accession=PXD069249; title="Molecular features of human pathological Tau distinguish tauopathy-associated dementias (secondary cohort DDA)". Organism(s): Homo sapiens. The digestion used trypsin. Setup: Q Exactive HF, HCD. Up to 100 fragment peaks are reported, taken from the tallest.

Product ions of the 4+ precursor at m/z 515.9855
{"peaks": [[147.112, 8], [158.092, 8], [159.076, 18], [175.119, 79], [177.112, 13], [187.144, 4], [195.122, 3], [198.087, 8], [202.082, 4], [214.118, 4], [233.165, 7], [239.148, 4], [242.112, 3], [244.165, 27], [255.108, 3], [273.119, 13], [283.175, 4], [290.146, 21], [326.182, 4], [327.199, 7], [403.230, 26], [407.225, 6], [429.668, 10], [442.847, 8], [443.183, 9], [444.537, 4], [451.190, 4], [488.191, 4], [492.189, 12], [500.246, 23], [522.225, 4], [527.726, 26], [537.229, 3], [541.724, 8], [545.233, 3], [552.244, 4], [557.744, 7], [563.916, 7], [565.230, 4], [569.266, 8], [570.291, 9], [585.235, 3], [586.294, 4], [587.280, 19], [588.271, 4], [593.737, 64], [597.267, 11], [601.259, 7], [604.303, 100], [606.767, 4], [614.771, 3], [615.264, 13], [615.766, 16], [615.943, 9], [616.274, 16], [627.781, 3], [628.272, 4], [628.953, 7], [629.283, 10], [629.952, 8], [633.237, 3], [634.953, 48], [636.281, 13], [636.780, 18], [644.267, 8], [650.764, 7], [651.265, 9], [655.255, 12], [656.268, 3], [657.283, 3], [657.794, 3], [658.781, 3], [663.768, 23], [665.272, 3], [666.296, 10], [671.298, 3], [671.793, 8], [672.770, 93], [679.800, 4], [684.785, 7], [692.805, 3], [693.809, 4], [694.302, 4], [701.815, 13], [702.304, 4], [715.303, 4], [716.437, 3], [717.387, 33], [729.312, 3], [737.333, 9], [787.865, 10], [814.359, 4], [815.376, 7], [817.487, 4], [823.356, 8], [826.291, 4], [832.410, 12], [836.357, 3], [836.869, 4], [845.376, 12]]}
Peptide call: GTGGVDTAATGGVFDISNLDR and a calcium ion in place of two protons (+37.947 Da), position not fixed by the fragments, probability 90%
From protein: Creatine kinase U-type, mitochondrial (CKMT1A, P12532)
Location: 354-374
Species: Homo sapiens
Matched peaks:
- y1, 175.12
- y2, 290.15
- y3, 403.23
- y5, 604.30
- y6, 717.39
- y12^2+, 666.30
- y13^2+, 701.82
- y14^2+, 737.33
- y15^2+, 787.87
- y16^2+, 845.38
- b2, 159.08
- b4, 273.12
- y1-NH3, 158.09
- y4-NH3, 500.25
- y5-H2O, 586.29
- y5-NH3, 587.28
- y11-H2O^2+, 606.77
- y13-H2O^2+, 692.81
- y16-H2O^2+, 836.36
- b3-H2O, 198.09
- b4-H2O, 255.11
- int. GGV, 214.12